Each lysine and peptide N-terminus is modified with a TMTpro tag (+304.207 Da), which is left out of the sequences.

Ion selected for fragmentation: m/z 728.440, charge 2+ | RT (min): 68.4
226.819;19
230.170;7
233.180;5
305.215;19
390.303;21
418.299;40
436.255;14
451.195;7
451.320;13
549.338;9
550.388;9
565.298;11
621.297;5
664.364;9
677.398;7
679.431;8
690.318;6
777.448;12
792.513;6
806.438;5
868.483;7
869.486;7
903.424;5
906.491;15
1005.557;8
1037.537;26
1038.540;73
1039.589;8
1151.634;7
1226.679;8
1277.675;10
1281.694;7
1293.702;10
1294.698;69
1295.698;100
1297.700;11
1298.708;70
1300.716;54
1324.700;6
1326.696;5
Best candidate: MEVIEVK
Confidence in the match: strong
Other candidates: n/a
Modified residues: only the fixed ones
Calculated monoisotopic mass: 1454.8664 Da
Share of listed intensity explained: 17%
Backbone bonds with an ion: 6 of 6
From protein: ABC transporter, ATP-binding protein (Bd3566, Q6MHH8)
Species: Bdellovibrio bacteriovorus
Stretches of unproven order: none
Matched peaks:
305.22: intact tag
906.49: b5
436.26: b1
451.32: y1
777.45: b4
565.30: b2
664.36: b3
550.39: y2
679.43: y3
1005.56: b6
792.51: y4
Likely co-fragmented peptide: MIQEQTMLNVADNSGAR, 3+, precursor 728.03. Ions: b2 549.34, b3 677.40, y7 690.32, b4 806.44, y9 903.42

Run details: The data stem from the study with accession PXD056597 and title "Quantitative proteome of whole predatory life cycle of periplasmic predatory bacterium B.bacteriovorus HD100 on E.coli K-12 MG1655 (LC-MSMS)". Biological source: Bdellovibrio bacteriovorus HD100. Conditions of this sample: strain: HD100 and K-12 MG1655; material: cell pellet; genotype: wild type; medium: Ca/HEPES buffer. Digestion protease: trypsin. These spectra were measured on Orbitrap Fusion Lumos.